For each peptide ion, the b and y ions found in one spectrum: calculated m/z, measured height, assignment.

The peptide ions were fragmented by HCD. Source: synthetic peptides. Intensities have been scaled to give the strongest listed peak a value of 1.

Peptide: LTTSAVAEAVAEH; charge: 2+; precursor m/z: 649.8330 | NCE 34
'156.077': 1.00 (y1+)
'215.139': 0.30 (b2+)
'285.119': 0.28 (y2+)
'356.156': 0.58 (y3+)
'455.225': 0.24 (y4+)
'474.256': 0.04 (b5+)
'526.262': 0.34 (y5+)
'655.305': 0.21 (y6+)
'726.342': 0.70 (y7+)
'825.410': 0.44 (y8+)
'896.447': 0.22 (y9+)
'983.479': 0.16 (y10+)
'1084.527': 0.16 (y11+)
'1185.575': 0.04 (y12+)

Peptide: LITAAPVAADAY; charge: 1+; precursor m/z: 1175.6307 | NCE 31
'182.081': 0.05 (y1+)
'227.175': 0.18 (b2+)
'253.118': 0.07 (y2+)
'328.223': 0.20 (b3+)
'368.145': 0.04 (y3+)
'399.260': 0.27 (b4+)
'439.182': 0.04 (y4+)
'470.297': 0.41 (b5+)
'510.219': 0.13 (y5+)
'567.350': 0.13 (b6+)
'609.288': 0.02 (y6+)
'666.419': 0.12 (b7+)
'706.341': 1.00 (y7+)
'737.456': 0.07 (b8+)
'777.378': 0.11 (y8+)
'808.493': 0.04 (b9+)
'923.520': 0.04 (b10+)
'994.557': 0.02 (b11+)

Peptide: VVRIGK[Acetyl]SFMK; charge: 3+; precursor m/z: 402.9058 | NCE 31
'147.113': 0.26 (y1+)
'199.144': 0.04 (b2+)
'278.153': 0.21 (y2+)
'355.245': 0.04 (b3+)
'425.222': 0.04 (y3+)
'504.787': 0.39 (y8++)
'512.254': 0.11 (y4+)
'525.351': 0.04 (b5+)
'554.321': 1.00 (y9++)
'682.359': 0.01 (y5+)
'695.456': 0.03 (b6+)
'739.381': 0.04 (y6+)
'782.488': 0.02 (b7+)
'852.465': 0.05 (y7+)
'929.557': 0.02 (b8+)

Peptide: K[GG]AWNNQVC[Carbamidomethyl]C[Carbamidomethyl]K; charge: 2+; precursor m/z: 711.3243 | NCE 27
'307.143': 0.21 (y2+)
'314.182': 0.50 (b2+)
'467.174': 0.58 (y3+)
'500.262': 0.27 (b3+)
'566.242': 0.23 (y4+)
'614.305': 0.10 (b4+)
'694.301': 0.25 (y5+)
'808.344': 0.21 (y6+)
'922.387': 0.60 (y7+)
'955.474': 0.15 (b7+)
'1108.466': 1.00 (y8+)
'1115.505': 0.11 (b8+)
'1179.503': 0.24 (y9+)

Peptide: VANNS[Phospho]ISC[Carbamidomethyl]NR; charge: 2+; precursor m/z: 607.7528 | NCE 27
'171.113': 0.21 (b2+)
'175.119': 0.07 (y1+)
'285.156': 0.10 (b3+)
'289.162': 0.11 (y2+)
'399.199': 0.11 (b4+)
'449.193': 0.24 (y3+)
'465.679': 0.09 (y7++)
'522.700': 0.55 (y8++)
'536.225': 1.00 (y4+)
'649.309': 0.27 (y5+)
'816.307': 0.24 (y6+)
'930.350': 0.18 (y7+)
'1044.393': 0.24 (y8+)
'1115.430': 0.07 (y9+)

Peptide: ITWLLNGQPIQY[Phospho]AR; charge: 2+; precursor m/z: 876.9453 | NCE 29
'175.119': 0.08 (y1+)
'215.139': 0.04 (b2+)
'246.156': 0.03 (y2+)
'401.218': 0.34 (b3+)
'489.186': 0.12 (y3+)
'514.302': 0.32 (b4+)
'617.244': 0.10 (y4+)
'627.386': 0.04 (b5+)
'827.381': 1.00 (y6+)
'1012.461': 0.47 (y8+)
'1126.504': 0.53 (y9+)
'1239.588': 0.35 (y10+)
'1352.672': 0.12 (y11+)

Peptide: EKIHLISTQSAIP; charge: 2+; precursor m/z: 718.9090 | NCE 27
'116.071': 0.27 (y1+)
'229.155': 0.10 (y2+)
'371.229': 0.01 (b3+)
'508.288': 0.03 (b4+)
'525.801': 0.05 (b9++)
'569.317': 0.14 (b10++)
'604.835': 1.00 (b11++)
'621.372': 0.04 (b5+)
'661.377': 0.77 (b12++)
'734.456': 0.09 (b6+)
'821.488': 0.02 (b7+)
'922.536': 0.02 (b8+)
'1050.594': 0.03 (b9+)
'1137.626': 0.02 (b10+)
'1208.663': 0.24 (b11+)
'1321.747': 0.17 (b12+)

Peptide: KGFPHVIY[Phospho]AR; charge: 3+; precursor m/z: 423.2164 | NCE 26
'175.119': 0.03 (y1+)
'246.156': 0.03 (y2+)
'284.156': 0.21 (b5++)
'301.639': 0.04 (y4++)
'333.192': 0.02 (b3+)
'333.690': 0.07 (b6++)
'351.173': 0.09 (y5++)
'390.232': 0.01 (b7++)
'419.702': 0.20 (y6++)
'430.245': 0.07 (b4+)
'468.229': 0.89 (y7++)
'489.186': 0.36 (y3+)
'541.763': 0.06 (y8++)
'567.304': 0.28 (b5+)
'570.273': 0.74 (y9++)
'602.270': 1.00 (y4+)
'666.372': 0.03 (b6+)
'701.338': 0.54 (y5+)
'838.397': 0.08 (y6+)
'935.450': 0.05 (y7+)

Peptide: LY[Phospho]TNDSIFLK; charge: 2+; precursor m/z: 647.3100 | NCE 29
'147.113': 0.21 (y1+)
'260.197': 0.17 (y2+)
'357.121': 0.66 (b2+)
'407.265': 0.29 (y3+)
'458.169': 0.10 (b3+)
'520.349': 0.06 (y4+)
'572.212': 0.01 (b4+)
'607.381': 0.16 (y5+)
'687.239': 0.06 (b5+)
'722.408': 0.11 (y6+)
'774.271': 0.04 (b6+)
'836.451': 0.19 (y7+)
'887.355': 0.07 (b7+)
'937.499': 1.00 (y8+)
'1034.423': 0.06 (b8+)
'1180.529': 0.47 (y9+)